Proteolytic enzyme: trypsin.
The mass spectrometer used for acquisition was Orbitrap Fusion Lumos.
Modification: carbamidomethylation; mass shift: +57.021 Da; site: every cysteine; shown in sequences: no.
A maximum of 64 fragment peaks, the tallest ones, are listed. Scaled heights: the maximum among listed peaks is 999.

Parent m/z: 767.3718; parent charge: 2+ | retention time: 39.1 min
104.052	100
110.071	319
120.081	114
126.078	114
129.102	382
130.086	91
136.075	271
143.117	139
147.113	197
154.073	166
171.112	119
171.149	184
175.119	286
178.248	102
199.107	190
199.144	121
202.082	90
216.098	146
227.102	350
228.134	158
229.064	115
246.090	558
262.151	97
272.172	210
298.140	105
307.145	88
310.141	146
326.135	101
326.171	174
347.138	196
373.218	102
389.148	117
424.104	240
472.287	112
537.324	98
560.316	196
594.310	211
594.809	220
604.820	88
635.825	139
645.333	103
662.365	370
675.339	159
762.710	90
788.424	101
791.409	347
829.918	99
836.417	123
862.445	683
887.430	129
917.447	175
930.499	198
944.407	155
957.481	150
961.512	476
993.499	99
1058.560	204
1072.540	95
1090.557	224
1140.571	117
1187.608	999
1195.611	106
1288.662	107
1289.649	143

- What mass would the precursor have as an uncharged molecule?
  1532.729 Da = 2 × (m/z − 1.00728).

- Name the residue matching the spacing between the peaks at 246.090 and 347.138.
  The match is threonine (T): gap 101.048, residue mass 101.048.

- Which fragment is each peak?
  104.052 imm M | 143.117 int(VA-CO) | 171.112 int(VA) | 175.119 y1 | 199.107 int(TP) | 216.098 int(NT) | 227.102 int(PE) | 229.064 b2-NH3 | 246.090 b2 | 326.171 int(PEV) | 347.138 b3 | 594.310 y11++ | 594.809 y11++ isotope | 635.825 y12-H2O++ | 645.333 y6-NH3 | 662.365 y6 | 791.409 y7 | 862.445 y8 | 961.512 y9 | 1072.540 y10-H2O | 1090.557 y10 | 1187.608 y11 | 1288.662 y12

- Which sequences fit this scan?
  {"MNTPEVAEGSMVLR": 0.99}

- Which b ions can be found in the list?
  b2 and b3.

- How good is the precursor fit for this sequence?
  With a calculated m/z of 767.3736, the error comes to -2.4 ppm.